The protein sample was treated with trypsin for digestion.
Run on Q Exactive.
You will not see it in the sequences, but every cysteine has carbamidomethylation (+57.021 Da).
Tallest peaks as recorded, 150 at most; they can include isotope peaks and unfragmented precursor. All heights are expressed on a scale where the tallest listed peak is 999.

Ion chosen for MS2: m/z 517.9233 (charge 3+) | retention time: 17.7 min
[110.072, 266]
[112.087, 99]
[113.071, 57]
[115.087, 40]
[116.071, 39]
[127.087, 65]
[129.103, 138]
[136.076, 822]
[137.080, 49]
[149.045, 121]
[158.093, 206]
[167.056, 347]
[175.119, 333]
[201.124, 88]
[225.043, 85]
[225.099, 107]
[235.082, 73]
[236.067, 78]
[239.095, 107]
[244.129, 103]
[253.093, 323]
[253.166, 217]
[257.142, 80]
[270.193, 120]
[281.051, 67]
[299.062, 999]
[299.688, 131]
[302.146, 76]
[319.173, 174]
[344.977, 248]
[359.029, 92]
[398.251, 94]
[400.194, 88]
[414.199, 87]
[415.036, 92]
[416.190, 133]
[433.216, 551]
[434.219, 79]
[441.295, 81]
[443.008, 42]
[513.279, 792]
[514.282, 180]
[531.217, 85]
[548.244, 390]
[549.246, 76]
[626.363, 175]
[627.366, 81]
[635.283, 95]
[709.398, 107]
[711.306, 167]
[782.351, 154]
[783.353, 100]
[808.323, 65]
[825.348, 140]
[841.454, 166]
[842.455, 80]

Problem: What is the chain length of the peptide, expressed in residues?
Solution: 13 residues long.

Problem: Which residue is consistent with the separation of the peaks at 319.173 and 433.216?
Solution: The interval measures 114.043 and matches asparagine (N), residue mass 114.043.

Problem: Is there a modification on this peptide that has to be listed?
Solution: None to report.

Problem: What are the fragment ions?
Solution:
112.09 → imm. R-NH3
127.09 → b(2)-NH3++
136.08 → imm. Y
137.08 → imm. Y 13C
158.09 → y(1)-NH3
175.12 → y(1)
253.17 → b(2)-NH3
257.14 → b(4)++
270.19 → b(2)
302.15 → y(3)-NH3
319.17 → y(3)
398.25 → b(3)
400.19 → int. RQD
416.19 → y(4)-NH3
433.22 → y(4)
434.22 → y(4) 13C
513.28 → b(4)
514.28 → b(4) 13C
531.22 → y(5)-NH3
548.24 → y(5)
549.25 → y(5) 13C
626.36 → b(5)
627.37 → b(5) 13C
709.40 → b(6)-H2O
711.31 → y(6)
808.32 → y(7)-NH3
825.35 → y(7)
841.45 → b(7)
842.46 → b(7) 13C

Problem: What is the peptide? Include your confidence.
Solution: IRQDLTNYDNGSR [confident, 99%]

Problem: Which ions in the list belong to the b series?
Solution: b2, b3, b4, b5 and b7.

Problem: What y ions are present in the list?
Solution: y1, y3, y4, y5, y6 and y7.

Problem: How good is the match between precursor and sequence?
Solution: Against the calculated m/z of 517.9219, the error is +2.8 ppm.

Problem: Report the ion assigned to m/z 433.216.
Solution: Peak at m/z 433.216, assigned y(4): the last 4 residues (NGSR), charge 1+.